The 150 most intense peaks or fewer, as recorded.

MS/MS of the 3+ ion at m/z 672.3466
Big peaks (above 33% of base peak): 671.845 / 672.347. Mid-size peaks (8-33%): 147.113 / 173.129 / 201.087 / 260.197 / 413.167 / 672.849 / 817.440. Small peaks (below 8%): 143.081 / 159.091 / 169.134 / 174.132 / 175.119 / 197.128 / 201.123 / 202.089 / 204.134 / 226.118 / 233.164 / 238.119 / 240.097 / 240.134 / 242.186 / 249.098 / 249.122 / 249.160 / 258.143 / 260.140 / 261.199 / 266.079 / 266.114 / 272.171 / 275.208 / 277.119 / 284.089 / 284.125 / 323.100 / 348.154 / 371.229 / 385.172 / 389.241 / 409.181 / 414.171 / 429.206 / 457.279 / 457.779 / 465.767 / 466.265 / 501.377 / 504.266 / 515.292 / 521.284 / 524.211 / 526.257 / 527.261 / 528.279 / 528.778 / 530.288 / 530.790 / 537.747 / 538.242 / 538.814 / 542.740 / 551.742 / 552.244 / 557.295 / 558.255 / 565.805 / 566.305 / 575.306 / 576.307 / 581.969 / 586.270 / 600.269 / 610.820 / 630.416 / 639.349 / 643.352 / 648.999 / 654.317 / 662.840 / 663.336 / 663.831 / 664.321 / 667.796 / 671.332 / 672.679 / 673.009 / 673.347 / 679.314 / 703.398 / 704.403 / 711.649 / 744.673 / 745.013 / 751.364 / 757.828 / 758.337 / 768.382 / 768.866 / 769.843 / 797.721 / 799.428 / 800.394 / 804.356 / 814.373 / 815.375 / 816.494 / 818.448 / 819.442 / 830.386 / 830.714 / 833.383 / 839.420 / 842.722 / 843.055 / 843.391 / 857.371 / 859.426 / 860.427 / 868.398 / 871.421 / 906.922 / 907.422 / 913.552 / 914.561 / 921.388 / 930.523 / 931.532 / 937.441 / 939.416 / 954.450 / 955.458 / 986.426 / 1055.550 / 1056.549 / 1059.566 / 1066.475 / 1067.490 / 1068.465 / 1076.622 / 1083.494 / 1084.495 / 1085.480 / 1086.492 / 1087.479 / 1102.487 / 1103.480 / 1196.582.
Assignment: AAEHDKTGEYPWEIIKK
Confidence in the match: 99%
Close rivals: -
Mods: none
Formula: C92H139N23O28
Calculated mass: 2014.0160 Da
Precursor mass error: +1.0 ppm
Cleavages seen: 12 of 16
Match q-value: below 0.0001
Protein match: Medium-chain specific acyl-CoA dehydrogenase, mitochondrial (NEMVEDRAFT_v1g125111, A7SNP7)
Residues: 33-49
Organism: Nematostella vectensis
Observed mass: 2014.018 Da
Identified fragments:
  143.081 b2
  147.113 y1
  159.091 W immonium
  275.208 y2
  409.181 b4
  457.279 y7++
  457.779 y7++ M+1
  501.377 y4
  524.211 b5
  538.814 y8++
  542.740 b10-H2O++
  551.742 b10++
  552.244 b10++ M+1
  581.969 y14+++
  600.269 b11++
  630.416 y5
  639.349 internal-PWEII
  672.347 parent+++
  672.679 parent+++ M+1
  673.009 parent+++ M+2
  673.347 parent+++ M+3
  757.828 b13++
  814.373 b14++
  816.494 y6
  913.552 y7
  914.561 y7 M+1
  939.416 b9
  1076.622 y8
  1102.487 b10

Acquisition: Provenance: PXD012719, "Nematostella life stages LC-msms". Sample: Nematostella vectensis. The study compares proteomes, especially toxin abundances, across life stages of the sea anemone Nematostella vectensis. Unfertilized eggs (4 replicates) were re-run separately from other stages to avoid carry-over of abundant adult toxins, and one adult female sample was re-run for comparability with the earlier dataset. The protease here was trypsin. Instrument used: Q Exactive. Fragmentation used: HCD.